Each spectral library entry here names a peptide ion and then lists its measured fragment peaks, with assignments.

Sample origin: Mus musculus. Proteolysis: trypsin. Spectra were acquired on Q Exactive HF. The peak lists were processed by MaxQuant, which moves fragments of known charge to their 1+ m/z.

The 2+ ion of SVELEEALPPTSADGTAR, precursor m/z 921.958
<peaks>
159.113  14 [a2],
187.108  14 [b2],
259.093  13 [int(EE)],
316.150  50 [b3],
330.130  33 [int(EEA)],
372.177  33 [int(ELE)],
404.225  66 [y4],
411.225  13 [b4-H2O],
429.234  21 [b4],
443.215  23 [int(LEEA)],
486.741  42 [y10 2+],
540.266  26 [b5-H2O],
558.278  12 [b5],
572.256  13,
611.304  28,
669.309  41 [b6-H2O],
687.321  12 [b6],
712.354  12,
740.346  82 [b7-H2O],
758.355  70 [b7],
853.436  14 [b8-H2O],
871.447  14 [b8],
875.423  14 [y9],
972.474  1000 [y10],
1085.562  95 [y11],
1156.592  66 [y12],
1285.639  28 [y13],
1414.676  29 [y14],
1656.837  77,
1841.923  13
</peaks>
ID confidence: very high

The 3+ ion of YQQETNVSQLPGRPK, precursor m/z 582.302
<peaks>
143.082  81,
147.113  105 [y1],
149.023  221,
171.150  69,
181.097  152,
201.123  48,
211.144  48,
216.098  100,
227.085  53,
256.166  70,
260.134  54,
275.103  42 [b2-NH3],
277.674  98 [y5 2+],
292.128  106 [b2],
311.182  69 [int(PGR)],
325.223  48,
424.730  123,
428.261  61,
434.721  73,
471.330  230,
515.294  64,
518.309  172,
519.260  771,
554.341  1000 [y5],
602.370  102,
632.343  182,
644.335  167,
667.424  131 [y6],
701.359  385,
764.321  88 [b6],
774.417  219,
788.469  245,
795.486  105 [y7],
859.509  97,
882.514  260 [y8],
947.540  58,
967.439  144,
1043.596  51,
1436.757  183 [y13-NH3],
1453.774  71 [y13]
</peaks>
ID confidence: very high